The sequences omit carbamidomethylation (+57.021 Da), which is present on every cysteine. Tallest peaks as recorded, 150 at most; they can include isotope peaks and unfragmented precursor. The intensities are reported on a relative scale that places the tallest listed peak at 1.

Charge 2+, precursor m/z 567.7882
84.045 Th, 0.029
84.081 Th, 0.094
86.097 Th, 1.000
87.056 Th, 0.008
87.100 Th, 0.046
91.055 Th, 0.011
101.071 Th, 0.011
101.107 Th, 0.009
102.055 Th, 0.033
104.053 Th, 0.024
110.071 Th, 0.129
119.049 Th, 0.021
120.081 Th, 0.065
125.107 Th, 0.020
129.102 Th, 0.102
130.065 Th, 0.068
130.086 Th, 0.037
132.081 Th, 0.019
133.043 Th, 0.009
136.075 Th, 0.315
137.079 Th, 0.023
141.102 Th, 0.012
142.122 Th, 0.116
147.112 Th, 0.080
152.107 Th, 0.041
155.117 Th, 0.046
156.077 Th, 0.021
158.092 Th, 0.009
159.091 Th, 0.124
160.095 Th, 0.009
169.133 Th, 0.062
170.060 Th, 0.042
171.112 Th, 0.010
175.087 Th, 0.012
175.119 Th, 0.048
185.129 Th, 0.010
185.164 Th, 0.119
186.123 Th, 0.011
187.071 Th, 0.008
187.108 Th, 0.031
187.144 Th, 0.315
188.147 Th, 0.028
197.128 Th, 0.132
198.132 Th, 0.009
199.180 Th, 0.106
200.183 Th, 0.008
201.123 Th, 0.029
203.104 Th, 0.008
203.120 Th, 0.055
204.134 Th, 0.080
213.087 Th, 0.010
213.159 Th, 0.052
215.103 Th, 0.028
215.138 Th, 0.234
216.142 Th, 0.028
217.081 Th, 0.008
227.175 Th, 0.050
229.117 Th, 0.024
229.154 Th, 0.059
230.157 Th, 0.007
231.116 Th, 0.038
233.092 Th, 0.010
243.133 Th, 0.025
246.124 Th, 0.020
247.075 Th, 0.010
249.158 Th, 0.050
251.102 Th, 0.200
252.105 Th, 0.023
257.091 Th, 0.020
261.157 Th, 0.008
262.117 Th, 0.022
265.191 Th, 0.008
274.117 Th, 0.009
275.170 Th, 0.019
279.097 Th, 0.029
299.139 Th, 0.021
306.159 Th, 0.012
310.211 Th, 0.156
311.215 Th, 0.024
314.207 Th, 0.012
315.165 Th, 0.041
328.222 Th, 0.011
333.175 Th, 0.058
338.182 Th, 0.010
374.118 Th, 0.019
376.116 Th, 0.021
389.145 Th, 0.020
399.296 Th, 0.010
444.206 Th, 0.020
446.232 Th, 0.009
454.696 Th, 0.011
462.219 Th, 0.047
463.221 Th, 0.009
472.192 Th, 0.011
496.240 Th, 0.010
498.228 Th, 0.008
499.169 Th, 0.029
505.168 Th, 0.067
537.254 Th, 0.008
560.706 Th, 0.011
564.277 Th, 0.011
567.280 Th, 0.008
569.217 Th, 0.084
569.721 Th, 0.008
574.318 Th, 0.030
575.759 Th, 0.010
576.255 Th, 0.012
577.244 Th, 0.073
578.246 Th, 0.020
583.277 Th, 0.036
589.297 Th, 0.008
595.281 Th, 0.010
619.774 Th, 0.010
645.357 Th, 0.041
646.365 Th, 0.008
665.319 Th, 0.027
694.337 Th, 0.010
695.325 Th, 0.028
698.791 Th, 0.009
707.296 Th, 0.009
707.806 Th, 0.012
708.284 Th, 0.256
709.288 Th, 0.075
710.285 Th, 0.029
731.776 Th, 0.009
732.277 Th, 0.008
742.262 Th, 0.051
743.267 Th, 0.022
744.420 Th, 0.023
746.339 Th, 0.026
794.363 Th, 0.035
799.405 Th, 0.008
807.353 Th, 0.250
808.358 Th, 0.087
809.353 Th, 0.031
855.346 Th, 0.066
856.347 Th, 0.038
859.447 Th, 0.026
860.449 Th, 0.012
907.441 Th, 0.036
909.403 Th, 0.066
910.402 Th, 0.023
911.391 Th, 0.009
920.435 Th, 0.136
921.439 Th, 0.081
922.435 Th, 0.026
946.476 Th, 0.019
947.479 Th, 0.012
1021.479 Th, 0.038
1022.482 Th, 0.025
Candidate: LTIVMDEEGK [firm]
Molecular formula: C48H83N11O18S; Monoisotopic mass: 1133.5638 Da; Mass error: -1.7 ppm; Intensity explained: 56%; From protein: Exosome complex component RRP43 (EXOSC8, Q96B26); Position in protein: 222-231; Stretches of unproven order: none
Labelled peaks:
- y1, 147.112
- y2, 204.134
- y3, 333.175
- y4, 462.219
- y5, 577.244
- y6, 708.284
- y7, 807.353
- y8, 920.435
- y9, 1021.479
- b2, 215.138
- b3, 328.222
- y1-18, 129.102
- y1-17, 130.086
- y2-18, 186.123
- y2-17, 187.108
- y3-18, 315.165
- y4-18, 444.206
- b2-18, 197.128
- b3-18, 310.211
- a2, 187.144
- IV-28 internal, 185.164
- EG internal, 187.071
- VM-28 internal, 203.120
- IV internal, 213.159
- VM internal, 231.116
- MD internal, 247.075
- TIV internal, 314.207
- DEE internal, 374.118
- MDE internal, 376.116
- immonium E-18, 84.045
- immonium K-17, 84.081
- immonium L/I, 86.097
- immonium K, 101.107
- immonium E, 102.055
- immonium M, 104.053
- immonium L/I+i, 87.100
- a2+i, 188.147
- b2-18+i, 198.132
- b2+i, 216.142
- b3-18+i, 311.215
- y4+i, 463.221
- y5+i, 578.246
- y6+i, 709.288
- y6+2i, 710.285
- y7+i, 808.358
- y8+i, 921.439
- y8+2i, 922.435
- y9+i, 1022.482

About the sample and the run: Taxonomy: Homo sapiens. Recorded for this sample: strain: K562; treatment: none (nuclear proteome); extract: nuclear extract, FASP digest; method: label-free, SAX fractionation; fraction: SAX pH 6. Peptide fragmentation: HCD.